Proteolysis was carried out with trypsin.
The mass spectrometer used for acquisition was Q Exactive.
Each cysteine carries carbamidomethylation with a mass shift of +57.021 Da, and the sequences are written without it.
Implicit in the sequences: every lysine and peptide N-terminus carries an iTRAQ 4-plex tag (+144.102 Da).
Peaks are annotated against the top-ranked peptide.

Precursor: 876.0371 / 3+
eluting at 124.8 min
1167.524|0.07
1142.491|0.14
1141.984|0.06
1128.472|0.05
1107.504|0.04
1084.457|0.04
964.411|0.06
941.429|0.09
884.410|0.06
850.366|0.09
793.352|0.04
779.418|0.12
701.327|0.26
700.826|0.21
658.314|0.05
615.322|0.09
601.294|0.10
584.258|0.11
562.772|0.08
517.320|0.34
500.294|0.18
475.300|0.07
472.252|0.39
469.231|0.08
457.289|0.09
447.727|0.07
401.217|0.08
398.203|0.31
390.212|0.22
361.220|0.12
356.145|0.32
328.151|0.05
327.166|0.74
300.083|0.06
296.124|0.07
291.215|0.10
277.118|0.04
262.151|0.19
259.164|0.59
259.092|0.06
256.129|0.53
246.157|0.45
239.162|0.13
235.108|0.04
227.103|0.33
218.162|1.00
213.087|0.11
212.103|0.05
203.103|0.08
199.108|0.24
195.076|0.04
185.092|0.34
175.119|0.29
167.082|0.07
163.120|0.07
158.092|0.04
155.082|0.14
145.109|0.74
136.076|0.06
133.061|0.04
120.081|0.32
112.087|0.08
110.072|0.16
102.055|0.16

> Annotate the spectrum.
175.12: y1
262.15: y2
517.32: y4
259.16: y4++
779.42: y6
390.21: y6++
447.73: y7++
562.77: y9++
700.83: y11++
246.16: b1
472.25: b3
601.29: b4
158.09: y1-NH3
500.29: y4-NH3
615.32: y5-NH3
1107.50: y9-NH3
850.37: y14-H3PO4++
964.41: y16-H3PO4++
1141.98: y19-H3PO4++
1128.47: b9-H3PO4
218.16: a1
199.11: internal PE-CO
227.10: internal PE
259.09: internal EE
277.12: internal FE
356.15: internal PEE
469.23: internal PEEL
584.26: internal PEELD
102.06: E immonium
112.09: R-NH3 immonium
120.08: F immonium
145.11: tag ion
701.33: y11++ isotope
1142.49: y19-H3PO4++ isotope

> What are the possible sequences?
TPEELDDS[Phospho]DFETEDFDVRSR
Assignment confidence: high, 99%

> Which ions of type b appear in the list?
b1, b3 and b4.